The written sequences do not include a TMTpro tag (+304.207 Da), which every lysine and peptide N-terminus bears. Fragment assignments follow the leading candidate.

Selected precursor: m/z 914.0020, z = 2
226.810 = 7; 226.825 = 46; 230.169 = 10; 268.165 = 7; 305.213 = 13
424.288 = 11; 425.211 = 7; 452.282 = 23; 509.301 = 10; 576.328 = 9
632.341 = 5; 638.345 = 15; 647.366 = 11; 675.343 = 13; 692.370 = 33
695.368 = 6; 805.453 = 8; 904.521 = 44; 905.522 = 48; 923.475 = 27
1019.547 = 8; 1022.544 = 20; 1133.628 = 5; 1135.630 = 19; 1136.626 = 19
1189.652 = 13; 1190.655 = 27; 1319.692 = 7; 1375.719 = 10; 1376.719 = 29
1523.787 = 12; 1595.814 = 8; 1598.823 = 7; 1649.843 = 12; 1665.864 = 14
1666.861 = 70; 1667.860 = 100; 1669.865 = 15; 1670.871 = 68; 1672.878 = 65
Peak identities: y3 425.21, y6 692.37, y7 805.45, y8 904.52, y9 1019.55, y11 1189.65, y13 1375.72, b1 452.28, b2 509.30, b3 638.35, b4 695.37, b6 923.48, b7 1022.54, b8 1135.63, y6-NH3 675.34, a1 424.29, int PAV 268.17, cleaved tag 305.21, y8 M+1 905.52, b8 M+1 1136.63
Putative peptide: FGEGLDVIPAVSYR
Est. probability: 0.99
Calculated monoisotopic mass: 1825.9899 Da; Backbone bonds with an ion: 9 of 13; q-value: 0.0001; Protein: Organic solvent tolerance protein (ostA, Q6MLA3); Residues: 475-488; Taxon: Bdellovibrio bacteriovorus; Measured neutral mass: 1825.989 Da

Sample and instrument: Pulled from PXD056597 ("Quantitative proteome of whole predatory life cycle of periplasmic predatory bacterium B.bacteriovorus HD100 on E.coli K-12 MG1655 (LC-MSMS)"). Species sampled: Bdellovibrio bacteriovorus HD100. Sample details: strain: HD100 and K-12 MG1655; material: cell pellet; genotype: wild type; medium: Ca/HEPES buffer. The proteins had been digested by trypsin. The peptides were measured on Orbitrap Fusion Lumos.